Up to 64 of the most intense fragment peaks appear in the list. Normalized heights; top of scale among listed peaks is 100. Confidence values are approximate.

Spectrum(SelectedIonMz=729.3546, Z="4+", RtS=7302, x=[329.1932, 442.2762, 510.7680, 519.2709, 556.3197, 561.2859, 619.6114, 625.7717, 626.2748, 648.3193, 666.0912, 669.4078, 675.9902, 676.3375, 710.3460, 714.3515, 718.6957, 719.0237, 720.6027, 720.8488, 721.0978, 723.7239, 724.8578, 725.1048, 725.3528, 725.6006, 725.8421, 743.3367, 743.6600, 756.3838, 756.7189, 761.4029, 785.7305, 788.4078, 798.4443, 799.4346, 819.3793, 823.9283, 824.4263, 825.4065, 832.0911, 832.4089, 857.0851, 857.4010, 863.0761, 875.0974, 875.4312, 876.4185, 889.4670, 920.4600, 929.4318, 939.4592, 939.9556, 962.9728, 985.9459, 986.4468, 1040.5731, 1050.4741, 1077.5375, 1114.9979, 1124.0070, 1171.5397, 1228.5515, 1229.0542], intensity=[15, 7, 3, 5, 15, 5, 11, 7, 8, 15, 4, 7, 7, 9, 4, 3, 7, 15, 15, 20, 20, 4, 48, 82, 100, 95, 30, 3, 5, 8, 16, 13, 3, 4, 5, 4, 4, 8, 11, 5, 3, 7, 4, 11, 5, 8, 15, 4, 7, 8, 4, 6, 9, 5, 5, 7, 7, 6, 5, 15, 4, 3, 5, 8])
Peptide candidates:
- QYENARVEYDAYRTDLEELNLGPR	90%
Precursor error: -0.0 ppm
Explained intensity: 61%
Bond coverage: 10 of 23
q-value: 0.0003
Residues whose order the peaks leave open: Q1-Y2, E3-E8, Y9-D10, Y12-D15, L16-E17, G22-R24
Peak labels: y3 329.19 | y4 442.28 | y5 556.32 | b10-H2O++ 625.77 | b10-H2O++ iso1 626.27 | y6 669.41 | p-H2O++++ 724.86 | p-NH3++++ 725.10 | p-NH3++++ iso1 725.35 | p-NH3++++ iso2 725.60 | y13++ 788.41 | y7 798.44 | y14++ 823.93 | y14++ iso1 824.43 | y22+++ 875.10 | y22+++ iso1 875.43 | y16++ 962.97 | b16-NH3++ 985.95 | b16-NH3++ iso1 986.45 | y9 1040.57 | b17-NH3++ 1050.47 | b18-NH3++ 1115.00 | b19-NH3++ 1171.54 | b20-NH3++ 1228.55 | b20-NH3++ iso1 1229.05

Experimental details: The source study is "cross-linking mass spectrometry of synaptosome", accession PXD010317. Species sampled: Mus musculus. Cross-linking mass spectrometry with the MS-cleavable cross-linker DSSO was used to map protein-protein interactions and complex architecture in synaptosome and microsome fractions from mouse hippocampus and cerebellum. Each preparation was fractionated by strong cation exchange and the later, higher-charged fractions were analysed by LC-MS. Sample conditions: run type: fraction series; strain: C57BL/6; material: hippocampus; extract: synaptosome fraction; treatment: DSSO cross-linking; fraction: SCX fraction 19. Proteins were subjected to digestion with trypsin. The instrument was LTQ Orbitrap Elite, and the fragmentation method was CID.